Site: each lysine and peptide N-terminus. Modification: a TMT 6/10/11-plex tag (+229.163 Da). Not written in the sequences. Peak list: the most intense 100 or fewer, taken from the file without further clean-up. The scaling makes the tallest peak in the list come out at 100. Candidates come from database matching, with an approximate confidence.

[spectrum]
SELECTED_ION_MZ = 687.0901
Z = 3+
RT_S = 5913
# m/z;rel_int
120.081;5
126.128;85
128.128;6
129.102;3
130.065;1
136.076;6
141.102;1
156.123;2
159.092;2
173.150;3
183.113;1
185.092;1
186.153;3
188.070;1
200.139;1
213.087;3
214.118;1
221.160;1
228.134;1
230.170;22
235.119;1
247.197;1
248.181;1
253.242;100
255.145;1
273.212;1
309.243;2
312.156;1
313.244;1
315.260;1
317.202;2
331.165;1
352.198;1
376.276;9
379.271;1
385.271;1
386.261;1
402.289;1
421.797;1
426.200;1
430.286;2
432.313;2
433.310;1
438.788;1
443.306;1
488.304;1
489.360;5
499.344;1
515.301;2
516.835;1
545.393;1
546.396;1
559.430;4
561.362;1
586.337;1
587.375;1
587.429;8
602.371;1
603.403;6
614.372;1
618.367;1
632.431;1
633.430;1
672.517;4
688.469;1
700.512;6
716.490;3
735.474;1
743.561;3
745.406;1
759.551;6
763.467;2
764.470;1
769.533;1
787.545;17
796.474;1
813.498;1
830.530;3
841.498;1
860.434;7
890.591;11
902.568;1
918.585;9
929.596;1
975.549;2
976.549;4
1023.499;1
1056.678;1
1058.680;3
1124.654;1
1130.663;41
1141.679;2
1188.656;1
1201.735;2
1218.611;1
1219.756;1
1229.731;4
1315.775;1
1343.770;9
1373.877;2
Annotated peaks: 376.276 is y1 +K, 489.360 is y2 +L, 603.403 is y3 +N, 716.490 is y4 +L, 830.530 is y5 +N, 929.596 is y6 +V, 1141.679 is y8 +PD, 587.429 is b1 +K, 700.512 is b2 +I, 787.545 is b3 +S, 918.585 is b4 +M, 1130.663 is b6 +PD, 1229.731 is b7 +V, 1343.770 is b8 +N, 813.498 is y5-NH3, 1124.654 is y8-NH3, 769.533 is b3-H2O, 385.271 is b3-H2O²⁺, 559.430 is a1, 672.517 is a2, 759.551 is a3, 890.591 is a4, 1201.735 is a7, 1315.775 is a8, 185.092 is int PD-CO, 200.139 is int NL-CO, 213.087 is int PD, 214.118 is int VN, 228.134 is int NL, 312.156 is int PDV, 426.200 is int PDVN, 230.170 is cleaved tag, 126.128 is reporter, 128.128 is reporter
Best hit: KISMPDVNLNLK
Match probability: 0.99
Molecular formula: C84[13C]12H166N19[15N]3O24S
Calculated mass: 2058.2480 Da
Precursor mass error: +0.2 ppm
Explained intensity: 59%
Bonds covered: 10 of 11
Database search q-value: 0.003
Organism: Homo sapiens

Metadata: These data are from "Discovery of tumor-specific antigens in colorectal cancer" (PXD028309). Taxonomy: Homo sapiens. The study searches for MHC class I-presented tumor-specific antigens in colorectal cancer using a proteogenomic approach with personalized RNA-seq databases. Immunopeptidomes were profiled from colorectal cancer cell lines (four TMT-multiplexed technical replicates per line) and from patient tumors with matched normal adjacent tissue multiplexed in one run per patient. The sample: material: colon tissue (tumor and matched normal adjacent tissue); clinical group: colorectal cancer patient; extract: MHC class I immunoprecipitation (W6/32); tmt channels: normal adjacent tissue (126) and tumor (127N). The proteins underwent trypsin digestion. Instrument of acquisition: Orbitrap Exploris 480.